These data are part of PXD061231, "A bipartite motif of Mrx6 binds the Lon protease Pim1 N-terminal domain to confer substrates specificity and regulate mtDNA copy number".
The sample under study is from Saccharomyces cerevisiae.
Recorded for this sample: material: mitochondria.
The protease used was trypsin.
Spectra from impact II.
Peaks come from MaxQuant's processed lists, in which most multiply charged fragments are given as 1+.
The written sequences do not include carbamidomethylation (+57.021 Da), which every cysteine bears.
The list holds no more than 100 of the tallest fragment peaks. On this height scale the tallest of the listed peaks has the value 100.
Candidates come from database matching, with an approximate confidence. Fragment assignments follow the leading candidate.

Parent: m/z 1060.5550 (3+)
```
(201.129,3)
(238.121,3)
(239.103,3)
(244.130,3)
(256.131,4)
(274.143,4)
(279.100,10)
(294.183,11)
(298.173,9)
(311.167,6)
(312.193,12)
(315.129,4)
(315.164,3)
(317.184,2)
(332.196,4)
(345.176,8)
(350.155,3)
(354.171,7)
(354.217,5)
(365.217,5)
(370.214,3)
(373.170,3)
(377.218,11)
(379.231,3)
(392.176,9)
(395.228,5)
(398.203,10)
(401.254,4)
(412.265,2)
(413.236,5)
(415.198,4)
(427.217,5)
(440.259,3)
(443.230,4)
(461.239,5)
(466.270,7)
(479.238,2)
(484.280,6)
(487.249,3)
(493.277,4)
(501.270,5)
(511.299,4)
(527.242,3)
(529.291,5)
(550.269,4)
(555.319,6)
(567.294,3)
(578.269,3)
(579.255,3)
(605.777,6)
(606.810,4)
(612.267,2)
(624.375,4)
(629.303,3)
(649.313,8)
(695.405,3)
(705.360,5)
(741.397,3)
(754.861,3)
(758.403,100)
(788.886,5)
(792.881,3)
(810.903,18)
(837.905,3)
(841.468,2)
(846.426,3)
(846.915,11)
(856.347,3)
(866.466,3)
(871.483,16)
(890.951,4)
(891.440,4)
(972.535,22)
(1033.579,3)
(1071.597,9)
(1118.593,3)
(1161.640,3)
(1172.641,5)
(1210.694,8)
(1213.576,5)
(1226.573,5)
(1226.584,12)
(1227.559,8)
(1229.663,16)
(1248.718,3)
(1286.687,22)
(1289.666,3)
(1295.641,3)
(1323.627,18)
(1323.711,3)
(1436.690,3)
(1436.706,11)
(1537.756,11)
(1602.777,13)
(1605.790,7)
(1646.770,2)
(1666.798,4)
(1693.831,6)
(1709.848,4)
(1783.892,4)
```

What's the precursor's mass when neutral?
Take the m/z, subtract 1.00728, multiply what remains by 3, and you get 3178.643 Da.

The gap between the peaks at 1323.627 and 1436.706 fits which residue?
That is a gap of 113.079, so it matches leucine or isoleucine (L/I) (residue mass 113.084).

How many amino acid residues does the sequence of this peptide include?
A total of 29 residues.

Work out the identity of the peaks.
y3 +GQK 332.196 | y4 +E 461.239 | y7 +PTV 758.403 | y8 +I 871.483 | y9 +T 972.535 | y10 +V 1071.597 | y11 +T 1172.641 | y12 +G 1229.663 | y13 +G 1286.687 | b2 +YD 279.100 | b3 +I 392.176 | b4 +W 578.269 | b6 +YD 856.347 | b9 +KEI 1226.573 | b10 +P 1323.627 | b11 +I 1436.706 | b12 +T 1537.756 | b14 +TA 1709.848 | b15^2+ +A 890.951 | y3-17 315.164 | y4-18 443.230 | b13-18^2+ 810.903 | b14-18^2+ 846.426 | b14-17^2+ 846.915 | a4 550.269 | int(DK) 244.130 | int(PIT-18) 294.183 | int(PTV) 298.173 | int(PIT) 312.193 | int(EGQ) 315.129 | int(TTAA) 345.176 | int(DKE) 373.170 | int(PITT) 413.236 | int(DIW) 415.198 | int(PTVE) 427.217 | int(PITTA) 484.280

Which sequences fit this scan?
YDIWYDKEIPITTAALGGTVTIPTVEGQK (confident)

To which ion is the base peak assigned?
It is y7 at m/z 758.403: the last 7 residues (PTVEGQK), charge 1+.

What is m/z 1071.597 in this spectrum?
m/z 1071.597 = y10; the last 10 residues (VTIPTVEGQK), charge 1+.

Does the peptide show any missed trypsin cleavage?
Missed after K7; count 1.

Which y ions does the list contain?
y3, y4, y7, y8, y9, y10, y11, y12 and y13.